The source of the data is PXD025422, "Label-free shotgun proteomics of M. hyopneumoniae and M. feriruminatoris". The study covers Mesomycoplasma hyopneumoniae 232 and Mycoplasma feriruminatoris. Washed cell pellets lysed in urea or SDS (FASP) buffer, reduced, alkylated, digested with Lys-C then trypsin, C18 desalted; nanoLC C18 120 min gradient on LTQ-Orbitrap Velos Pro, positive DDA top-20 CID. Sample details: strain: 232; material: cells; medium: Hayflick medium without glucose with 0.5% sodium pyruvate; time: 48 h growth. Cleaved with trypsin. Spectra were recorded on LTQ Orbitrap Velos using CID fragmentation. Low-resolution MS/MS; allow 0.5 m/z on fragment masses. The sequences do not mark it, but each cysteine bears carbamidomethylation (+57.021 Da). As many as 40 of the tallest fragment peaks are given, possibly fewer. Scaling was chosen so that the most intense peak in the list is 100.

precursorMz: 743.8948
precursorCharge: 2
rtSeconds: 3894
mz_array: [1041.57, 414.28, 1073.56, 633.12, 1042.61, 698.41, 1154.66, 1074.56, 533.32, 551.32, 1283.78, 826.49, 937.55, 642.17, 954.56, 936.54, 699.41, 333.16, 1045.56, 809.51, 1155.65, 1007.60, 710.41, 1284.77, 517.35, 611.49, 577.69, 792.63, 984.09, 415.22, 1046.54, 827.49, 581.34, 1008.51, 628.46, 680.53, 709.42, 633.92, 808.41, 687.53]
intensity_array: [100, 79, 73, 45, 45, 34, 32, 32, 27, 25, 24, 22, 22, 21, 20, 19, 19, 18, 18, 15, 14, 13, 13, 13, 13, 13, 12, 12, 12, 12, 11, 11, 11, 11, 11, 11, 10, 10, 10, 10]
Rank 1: GFQISQQFHPIGK (very high)
Mods: none | Molecular formula: C69H103N19O18 | Calculated mass: 1485.7728 Da | Bonds covered: 8 of 12 | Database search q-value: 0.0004
Marked peaks: 414.28 -> y4, 551.32 -> y5, 698.41 -> y6, 826.49 -> y7, 954.56 -> y8, 1041.57 -> y9, 1154.66 -> y10, 333.16 -> b3, 533.32 -> b5, 936.54 -> b8, 1073.56 -> b9, 1283.78 -> b11, 809.51 -> y7-NH3, 937.55 -> y8-NH3, 1045.56 -> a9, 415.22 -> y4 13C, 699.41 -> y6 13C, 827.49 -> y7 13C, 1042.61 -> y9 13C, 1074.56 -> b9 13C, 1155.65 -> y10 13C, 1284.77 -> b11 13C